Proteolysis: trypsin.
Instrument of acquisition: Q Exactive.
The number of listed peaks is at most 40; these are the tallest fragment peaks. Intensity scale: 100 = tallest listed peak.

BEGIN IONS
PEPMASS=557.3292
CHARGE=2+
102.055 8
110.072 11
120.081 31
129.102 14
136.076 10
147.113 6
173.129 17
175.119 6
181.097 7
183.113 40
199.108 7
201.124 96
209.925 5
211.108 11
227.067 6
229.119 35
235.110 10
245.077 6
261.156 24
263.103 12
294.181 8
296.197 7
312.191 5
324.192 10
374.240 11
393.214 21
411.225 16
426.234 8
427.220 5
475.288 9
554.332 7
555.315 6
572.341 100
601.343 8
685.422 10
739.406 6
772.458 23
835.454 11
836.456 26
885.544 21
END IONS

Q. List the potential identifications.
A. EVLSIPTLNK
How sure: 99%

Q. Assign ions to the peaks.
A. y5 at 572.341, a2 at 201.124, b2 at 229.119, y2 at 261.156, y7 at 772.458, y8 at 885.544, b4-H2O at 411.225, y1-H2O at 129.102, y3 at 374.240, b2-H2O at 211.108, y6 at 685.422, b3-H2O at 324.192, y4 at 475.288, a1 at 102.055, PTLN internal at 426.234, IPT-H2O internal at 294.181, PT internal at 199.108, y5-H2O at 554.332, PT-H2O internal at 181.097, y5-NH3 at 555.315, y1 at 147.113, IPT internal at 312.191